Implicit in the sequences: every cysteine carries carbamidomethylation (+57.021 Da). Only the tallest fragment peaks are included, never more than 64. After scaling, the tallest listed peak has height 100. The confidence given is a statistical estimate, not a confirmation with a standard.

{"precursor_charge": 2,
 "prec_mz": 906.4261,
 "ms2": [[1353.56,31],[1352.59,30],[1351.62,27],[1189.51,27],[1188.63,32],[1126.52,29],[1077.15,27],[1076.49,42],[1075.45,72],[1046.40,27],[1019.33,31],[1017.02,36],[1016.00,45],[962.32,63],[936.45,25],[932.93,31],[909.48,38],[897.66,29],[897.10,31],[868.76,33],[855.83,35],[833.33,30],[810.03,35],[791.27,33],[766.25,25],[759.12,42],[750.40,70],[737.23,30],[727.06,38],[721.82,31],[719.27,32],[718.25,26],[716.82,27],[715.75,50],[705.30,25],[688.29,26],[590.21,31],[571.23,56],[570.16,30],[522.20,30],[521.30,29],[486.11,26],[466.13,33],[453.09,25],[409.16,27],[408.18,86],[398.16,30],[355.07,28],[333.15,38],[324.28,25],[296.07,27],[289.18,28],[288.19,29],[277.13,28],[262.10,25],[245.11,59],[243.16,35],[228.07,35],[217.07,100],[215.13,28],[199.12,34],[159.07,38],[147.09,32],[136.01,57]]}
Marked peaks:
147.09 → y1 +K
333.15 → y2 +W
590.21 → y4 +QE
833.33 → y6 +EN
962.32 → y7 +E
1075.45 → y8 +I
1188.63 → y9 +I
1351.62 → y10 +Y
217.07 → b2 +DT
737.23 → b6
199.12 → b2-H2O
296.07 → b3-H2O
719.27 → b6-H2O
897.10 → prec-H2O++
136.01 → imm Y
159.07 → imm W
1076.49 → y8 M+1
1189.51 → y9 M+1
Rank 1: DTPFYIIEENQEWK, 99%
Molecular formula: C84H118N18O27; Mass error: -2.1 ppm; Explained intensity: 32%; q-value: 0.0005; Species: Trichodesmium erythraeum; Neutral mass: 1810.838 Da

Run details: Sample: Trichodesmium erythraeum IMS101. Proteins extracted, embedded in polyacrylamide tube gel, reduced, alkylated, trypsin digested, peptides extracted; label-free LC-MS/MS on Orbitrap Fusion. Conditions of this sample: strain: IMS101. The proteins were cleaved with trypsin. Instrument = Orbitrap Fusion. MS2 resolution: low (0.5 m/z tolerance).